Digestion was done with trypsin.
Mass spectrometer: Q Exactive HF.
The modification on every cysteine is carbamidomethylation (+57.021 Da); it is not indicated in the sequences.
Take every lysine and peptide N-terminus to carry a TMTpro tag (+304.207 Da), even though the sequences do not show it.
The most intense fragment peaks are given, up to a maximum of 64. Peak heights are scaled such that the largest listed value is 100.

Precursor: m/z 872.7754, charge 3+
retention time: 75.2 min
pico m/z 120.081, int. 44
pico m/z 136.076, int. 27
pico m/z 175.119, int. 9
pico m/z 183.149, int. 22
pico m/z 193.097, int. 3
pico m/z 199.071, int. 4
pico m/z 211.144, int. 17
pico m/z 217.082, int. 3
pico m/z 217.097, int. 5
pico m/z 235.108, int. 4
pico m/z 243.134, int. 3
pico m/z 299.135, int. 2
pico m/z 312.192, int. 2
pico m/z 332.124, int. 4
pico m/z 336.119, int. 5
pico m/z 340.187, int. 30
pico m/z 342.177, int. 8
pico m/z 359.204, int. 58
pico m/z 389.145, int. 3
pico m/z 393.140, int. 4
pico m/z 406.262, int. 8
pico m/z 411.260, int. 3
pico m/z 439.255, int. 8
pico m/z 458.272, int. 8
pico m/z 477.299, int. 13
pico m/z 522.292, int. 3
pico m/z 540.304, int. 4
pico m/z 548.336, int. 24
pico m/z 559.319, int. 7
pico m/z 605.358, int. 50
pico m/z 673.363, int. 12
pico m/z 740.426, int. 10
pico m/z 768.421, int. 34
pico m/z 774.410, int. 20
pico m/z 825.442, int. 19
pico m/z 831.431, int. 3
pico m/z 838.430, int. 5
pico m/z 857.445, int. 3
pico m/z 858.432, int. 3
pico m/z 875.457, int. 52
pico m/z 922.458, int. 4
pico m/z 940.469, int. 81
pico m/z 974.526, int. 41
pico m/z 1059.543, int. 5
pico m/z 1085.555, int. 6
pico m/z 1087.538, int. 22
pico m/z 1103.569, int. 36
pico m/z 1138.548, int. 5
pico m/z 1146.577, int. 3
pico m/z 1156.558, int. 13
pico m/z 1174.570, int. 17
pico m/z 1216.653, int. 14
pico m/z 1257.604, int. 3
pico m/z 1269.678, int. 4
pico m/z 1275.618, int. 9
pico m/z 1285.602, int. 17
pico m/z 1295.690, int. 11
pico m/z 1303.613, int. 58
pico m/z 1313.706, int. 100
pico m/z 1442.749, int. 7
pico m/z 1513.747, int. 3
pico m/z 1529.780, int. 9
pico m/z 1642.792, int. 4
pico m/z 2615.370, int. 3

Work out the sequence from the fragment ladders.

The precursor m/z of 872.7754 at charge 3+ translates to a neutral mass of 2615.304 Da.

The y-ion series, read from the C-terminus, with a start of 19.018 (water plus a proton):
y1 175.119: +156.101 = R
y3 359.204: +184.085 = a gap (could be P + S, in either order)
y4 458.272: +99.068 = V
y5 559.319: +101.047 = T
y6 673.363: +114.044 = N
y7 774.410: +101.047 = T
y8 875.457: +101.047 = T
y9 974.526: +99.069 = V
y10 1103.569: +129.043 = E
y11 1216.653: +113.084 = L/I
y12 1313.706: +97.053 = P
y13 1442.749: +129.043 = E
y14 1529.780: +87.031 = S
MH+ - last y ion: 1086.53 = a stretch of undetermined residues

b ladder, starting at 1.007 for a proton, read from the N-terminus:
b1 406.262: +405.255 = T with the terminal +304.21
b2 477.299: +71.037 = A
b3 548.336: +71.037 = A
b4 605.358: +57.022 = G
b5 768.421: +163.063 = Y
b6 825.442: +57.021 = G
b7 940.469: +115.027 = D
b8 1087.538: +147.069 = F
b9 1174.570: +87.032 = S
b10 1303.613: +129.043 = E
b12 1513.747: +210.134 = a gap (could be L/I + P, in either order)
b13 1642.792: +129.045 = E

From these steps alone: TAAGYGDFSEPLEVTTNTV[184.085 Da]R. Read L as L or I.

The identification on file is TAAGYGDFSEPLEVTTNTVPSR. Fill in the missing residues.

Gap 184.085 -> PS (184.085)
Whole peptide: calculated 2615.304 Da, measured 2615.304.

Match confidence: very high
Annotation: 120.08 -> immonium F, 136.08 -> immonium Y, 175.12 -> y1, 183.15 -> internal-PL-28, 199.07 -> internal-SE-18, 211.14 -> internal-PL, 217.08 -> internal-SE, 217.10 -> internal-FS-18, 235.11 -> internal-FS, 243.13 -> internal-LE, 336.12 -> internal-YGD, 340.19 -> internal-EPL, 342.18 -> y3-17, 359.20 -> y3, 393.14 -> internal-GYGD, 406.26 -> b1, 439.26 -> internal-PLEV, 458.27 -> y4, 477.30 -> b2, 540.30 -> internal-PLEVT, 548.34 -> b3, 559.32 -> y5, 605.36 -> b4, 673.36 -> y6, 740.43 -> a5, 768.42 -> b5, 774.41 -> y7, 825.44 -> b6, 857.45 -> y8-18, 858.43 -> y8-17, 875.46 -> y8, 922.46 -> b7-18, 940.47 -> b7, 974.53 -> y9, 1059.54 -> a8, 1085.56 -> y10-18, 1087.54 -> b8, 1103.57 -> y10, 1146.58 -> a9, 1156.56 -> b9-18, 1174.57 -> b9, 1216.65 -> y11, 1275.62 -> a10, 1285.60 -> b10-18, 1295.69 -> y12-18, 1303.61 -> b10, 1313.71 -> y12, 1442.75 -> y13, 1513.75 -> b12, 1529.78 -> y14, 1642.79 -> b13